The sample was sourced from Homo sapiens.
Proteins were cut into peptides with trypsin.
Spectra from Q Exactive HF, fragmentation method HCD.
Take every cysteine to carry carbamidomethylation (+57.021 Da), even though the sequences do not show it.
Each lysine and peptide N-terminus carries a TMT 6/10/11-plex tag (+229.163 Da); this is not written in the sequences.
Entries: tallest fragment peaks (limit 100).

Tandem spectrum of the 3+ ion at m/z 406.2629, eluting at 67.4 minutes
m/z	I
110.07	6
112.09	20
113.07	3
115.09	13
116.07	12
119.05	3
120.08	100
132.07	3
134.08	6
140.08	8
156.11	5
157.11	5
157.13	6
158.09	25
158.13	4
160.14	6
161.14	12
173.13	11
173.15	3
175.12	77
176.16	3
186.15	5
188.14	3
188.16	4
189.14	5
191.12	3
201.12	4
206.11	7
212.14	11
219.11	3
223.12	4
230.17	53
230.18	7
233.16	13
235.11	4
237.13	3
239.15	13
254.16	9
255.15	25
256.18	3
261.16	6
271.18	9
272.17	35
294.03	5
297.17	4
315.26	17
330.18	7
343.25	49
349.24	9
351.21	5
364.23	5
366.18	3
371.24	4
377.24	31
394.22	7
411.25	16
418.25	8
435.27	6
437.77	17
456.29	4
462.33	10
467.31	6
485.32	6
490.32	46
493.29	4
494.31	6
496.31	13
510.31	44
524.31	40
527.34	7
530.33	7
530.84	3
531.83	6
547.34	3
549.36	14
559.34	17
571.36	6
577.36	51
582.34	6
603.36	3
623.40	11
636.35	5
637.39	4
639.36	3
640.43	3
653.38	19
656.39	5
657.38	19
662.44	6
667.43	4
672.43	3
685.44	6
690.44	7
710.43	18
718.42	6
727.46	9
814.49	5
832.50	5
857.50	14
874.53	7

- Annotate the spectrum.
  112.09: imm. R-NH3 | 120.08: imm. F | 157.11: y1-H2O | 158.09: y1-NH3 | 173.13: int. SI-CO | 175.12: y1 | 201.12: int. SI | 230.17: cleaved tag | 235.11: int. FS | 254.16: y2-H2O | 255.15: y2-NH3 | 256.18: int. VR | 272.17: y2 | 315.26: a1 | 343.25: b1 | 364.23: y6^2 | 411.25: y3-NH3 | 437.77: y7^2 | 456.29: int. SIVR | 462.33: a2 | 490.32: b2 | 510.31: y4-NH3 | 527.34: y4 | 549.36: a3 | 559.34: b3-H2O | 577.36: b3 | 623.40: y5-NH3 | 640.43: y5 | 662.44: a4 | 672.43: b4-H2O | 690.44: b4 | 710.43: y6-NH3 | 727.46: y6 | 857.50: y7-NH3 | 874.53: y7

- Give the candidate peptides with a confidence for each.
  LFSIVRPR (confidence 0.99)

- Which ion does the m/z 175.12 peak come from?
  m/z 175.12: y1, the last residue (R), charge 1+.